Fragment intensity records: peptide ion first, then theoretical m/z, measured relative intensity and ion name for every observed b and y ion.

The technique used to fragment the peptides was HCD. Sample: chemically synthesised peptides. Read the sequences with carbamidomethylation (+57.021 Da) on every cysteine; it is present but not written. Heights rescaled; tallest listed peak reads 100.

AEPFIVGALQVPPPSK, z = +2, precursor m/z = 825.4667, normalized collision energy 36
[
147.11=1 "y1"
201.09=4 "b2"
234.14=2 "y2"
298.14=4 "b3"
331.20=10 "y3"
428.25=31 "y4"
445.21=4 "b4"
525.30=100 "y5"
558.29=3 "b5"
624.37=5 "y6"
752.43=1 "y7"
865.51=2 "y8"
936.55=2 "y9"
993.57=9 "y10"
1092.64=6 "y11"
1205.73=2 "y12"
]

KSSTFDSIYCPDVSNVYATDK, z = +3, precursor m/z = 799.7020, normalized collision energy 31
[
147.11=13 "y1"
262.14=15 "y2"
363.19=22 "y3"
434.22=26 "y4"
551.28=5 "b5"
597.29=42 "y5"
604.79=30 "y11^2"
666.31=15 "b6"
684.81=13 "y12^2"
696.36=18 "y6"
753.34=28 "b7"
810.40=21 "y7"
866.43=83 "b8"
897.43=70 "y8"
996.50=28 "y9"
1029.49=53 "b9"
1111.53=22 "y10"
1189.52=15 "b10"
1208.58=100 "y11"
1368.61=8 "y12"
1401.60=5 "b12"
]

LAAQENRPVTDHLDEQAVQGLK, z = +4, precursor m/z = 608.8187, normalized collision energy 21
[
185.13=23 "b2"
602.65=8 "y16^3"
640.67=4 "y17^3"
683.68=12 "y18^3"
726.37=15 "y19^3"
750.05=100 "y20^3"
773.73=42 "y21^3"
]

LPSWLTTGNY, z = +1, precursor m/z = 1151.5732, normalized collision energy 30
[
211.14=15 "b2"
296.12=5 "y2"
298.18=24 "b3"
454.19=10 "y4"
484.26=100 "b4"
555.24=6 "y5"
597.34=35 "b5"
698.39=14 "b6"
970.50=6 "b9"
1038.49=5 "y9"
]

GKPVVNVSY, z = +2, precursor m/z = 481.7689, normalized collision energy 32
[
182.08=100 "y1"
186.12=47 "b2"
269.11=64 "y2"
283.18=2 "b3"
298.18=6 "b6^2"
347.72=2 "b7^2"
368.18=1 "y3"
481.31=25 "b5"
595.36=30 "b6"
694.42=22 "b7"
777.41=4 "y7"
781.46=9 "b8"
]

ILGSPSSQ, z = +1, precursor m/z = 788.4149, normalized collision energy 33
[
147.08=6 "y1"
227.18=12 "b2"
234.11=25 "y2"
284.20=8 "b3"
321.14=7 "y3"
371.23=6 "b4"
418.19=100 "y4"
505.23=8 "y5"
562.25=4 "y6"
]